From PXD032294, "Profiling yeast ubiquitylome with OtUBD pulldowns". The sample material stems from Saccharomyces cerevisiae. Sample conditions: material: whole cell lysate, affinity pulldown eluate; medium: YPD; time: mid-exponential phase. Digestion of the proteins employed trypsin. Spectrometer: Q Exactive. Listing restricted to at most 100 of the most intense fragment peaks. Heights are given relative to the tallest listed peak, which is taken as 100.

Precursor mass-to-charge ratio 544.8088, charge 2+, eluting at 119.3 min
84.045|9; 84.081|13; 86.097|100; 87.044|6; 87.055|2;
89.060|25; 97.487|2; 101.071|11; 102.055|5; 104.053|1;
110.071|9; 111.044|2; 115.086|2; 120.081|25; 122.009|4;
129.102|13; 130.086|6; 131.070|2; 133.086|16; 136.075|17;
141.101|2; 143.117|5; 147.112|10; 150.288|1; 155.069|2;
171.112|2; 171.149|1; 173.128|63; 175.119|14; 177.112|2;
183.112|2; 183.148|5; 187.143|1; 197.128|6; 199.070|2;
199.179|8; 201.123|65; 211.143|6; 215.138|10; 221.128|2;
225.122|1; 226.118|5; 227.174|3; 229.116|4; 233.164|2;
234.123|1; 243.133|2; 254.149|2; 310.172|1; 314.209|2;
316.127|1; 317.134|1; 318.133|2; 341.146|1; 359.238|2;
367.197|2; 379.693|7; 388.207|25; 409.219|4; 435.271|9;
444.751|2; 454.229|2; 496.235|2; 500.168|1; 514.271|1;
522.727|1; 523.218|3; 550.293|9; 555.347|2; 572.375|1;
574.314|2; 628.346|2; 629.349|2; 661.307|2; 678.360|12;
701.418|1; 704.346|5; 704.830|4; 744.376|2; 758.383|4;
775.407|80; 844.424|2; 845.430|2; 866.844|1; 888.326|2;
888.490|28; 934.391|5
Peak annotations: {"175.119": "y(1) +R", "435.271": "y(3) +LF", "550.293": "y(4) +D", "678.360": "y(5) +Q", "775.407": "y(6) +P", "388.207": "y(6)++", "888.490": "y(7) +L", "444.751": "y(7)++", "201.123": "b(2) +TV", "314.209": "b(3) +L", "758.383": "y(6)-NH3", "379.693": "y(6)-NH3++", "183.112": "b(2)-H2O", "173.128": "a(2)", "183.148": "internal LP-CO", "211.143": "internal LP", "226.118": "internal PQ", "229.116": "internal DL", "341.146": "internal PQD", "454.229": "internal LPQD", "84.045": "Imm-Q-NH3", "86.097": "Imm-L/I", "101.071": "Imm-Q", "120.081": "Imm-F"}
Call: TVLPQDLFR, very high, 99%
PTMs: none | Molecular formula: C50H81N13O14 | Precursor error: +0.4 ppm | Explained intensity: 66% | Residues the ladder does not order: T1-V2, L7-F8